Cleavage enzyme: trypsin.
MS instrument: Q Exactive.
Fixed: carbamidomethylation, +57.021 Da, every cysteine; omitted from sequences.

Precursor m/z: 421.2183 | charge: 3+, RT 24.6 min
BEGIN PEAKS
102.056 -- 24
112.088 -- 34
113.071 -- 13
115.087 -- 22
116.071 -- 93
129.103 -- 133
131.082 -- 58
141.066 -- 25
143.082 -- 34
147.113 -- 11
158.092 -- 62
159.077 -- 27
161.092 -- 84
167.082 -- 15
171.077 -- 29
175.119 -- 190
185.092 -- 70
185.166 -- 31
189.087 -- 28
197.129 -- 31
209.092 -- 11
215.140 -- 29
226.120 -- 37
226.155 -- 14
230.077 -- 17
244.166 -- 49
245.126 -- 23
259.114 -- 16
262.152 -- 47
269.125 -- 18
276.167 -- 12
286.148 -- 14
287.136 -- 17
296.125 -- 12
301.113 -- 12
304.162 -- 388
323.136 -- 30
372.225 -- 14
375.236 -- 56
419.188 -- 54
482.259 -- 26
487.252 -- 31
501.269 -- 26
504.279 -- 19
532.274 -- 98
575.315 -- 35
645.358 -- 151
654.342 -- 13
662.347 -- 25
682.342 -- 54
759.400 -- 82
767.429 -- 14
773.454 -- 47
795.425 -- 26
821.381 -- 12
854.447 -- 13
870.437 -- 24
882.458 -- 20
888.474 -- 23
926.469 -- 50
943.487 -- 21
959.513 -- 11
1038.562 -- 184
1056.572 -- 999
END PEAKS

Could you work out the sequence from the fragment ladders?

The precursor is at m/z 421.2183, its charge is 3+, and its neutral mass is 1260.633 Da.

Reading the y ions from the C-terminus, with water plus a proton (19.018) as the start:
y1 175.119: +156.101 = R
y2 304.162: +129.043 = E
y3 419.188: +115.026 = D
y4 532.274: +113.086 = L/I
y5 645.358: +113.084 = L/I
y6 773.454: +128.096 = K
y7 888.474: +115.020 = D
What is left from the last y ion to MH+: 373.17 = a gap (residues unknown)

These singly charged ions give only part of the sequence: [373.17]DKLLDER. L = Leu or Ile.

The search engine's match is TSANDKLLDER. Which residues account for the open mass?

TSAN weighs 373.160, for the gap of 373.17.
Calculated mass 1260.631 Da; observed 1260.633 Da.

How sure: 0.99
Annotated peaks:
ion	m/z
Imm-E	102.056
Imm-R-NH3	112.088
y1-NH3	158.092
a2	161.092
b2-H2O	171.077
y1	175.119
b2	189.087
y2-H2O	286.148
y2-NH3	287.136
int. AND	301.113
y2	304.162
y3	419.188
y4	532.274
y5	645.358
y6	773.454
y7	888.474